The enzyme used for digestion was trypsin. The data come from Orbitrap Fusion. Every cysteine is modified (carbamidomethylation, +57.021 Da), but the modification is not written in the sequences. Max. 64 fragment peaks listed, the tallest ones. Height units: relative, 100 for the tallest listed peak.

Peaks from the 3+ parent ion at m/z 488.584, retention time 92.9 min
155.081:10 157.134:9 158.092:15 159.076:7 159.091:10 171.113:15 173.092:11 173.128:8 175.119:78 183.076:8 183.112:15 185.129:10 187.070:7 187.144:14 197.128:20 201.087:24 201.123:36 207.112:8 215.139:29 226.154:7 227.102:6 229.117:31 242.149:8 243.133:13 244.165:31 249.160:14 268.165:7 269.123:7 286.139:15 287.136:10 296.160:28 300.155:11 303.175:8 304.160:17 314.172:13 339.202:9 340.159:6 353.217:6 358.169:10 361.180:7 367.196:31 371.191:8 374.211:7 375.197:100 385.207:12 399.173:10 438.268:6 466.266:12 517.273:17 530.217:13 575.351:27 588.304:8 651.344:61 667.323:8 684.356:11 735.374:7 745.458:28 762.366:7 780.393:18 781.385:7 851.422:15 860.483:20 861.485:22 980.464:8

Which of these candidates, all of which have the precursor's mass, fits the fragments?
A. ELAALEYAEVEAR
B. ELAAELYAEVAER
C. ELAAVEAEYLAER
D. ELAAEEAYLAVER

Result: C, ELAAVEAEYLAER. Tally of matched b and y ions: 5 for A, 6 for B, 11 for C and 5 for D.

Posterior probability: 99%
Ions assigned: 175.12 = y1 | 304.16 = y2 | 375.20 = y3 | 651.34 = y5 | 780.39 = y6 | 851.42 = y7 | 980.46 = y8 | 243.13 = b2 | 314.17 = b3 | 385.21 = b4 | 684.36 = b7 | 158.09 = y1-NH3 | 287.14 = y2-NH3 | 358.17 = y3-NH3 | 296.16 = b3-H2O | 367.20 = b4-H2O | 466.27 = b5-H2O | 215.14 = a2 | 157.13 = int. LA-CO | 171.11 = int. AV | 173.09 = int. EA-CO | 183.08 = int. EA-H2O | 185.13 = int. LA | 201.09 = int. EA | 201.12 = int. VE-CO | 229.12 = int. VE | 242.15 = int. AAV | 300.16 = int. AVE | 371.19 = int. AAVE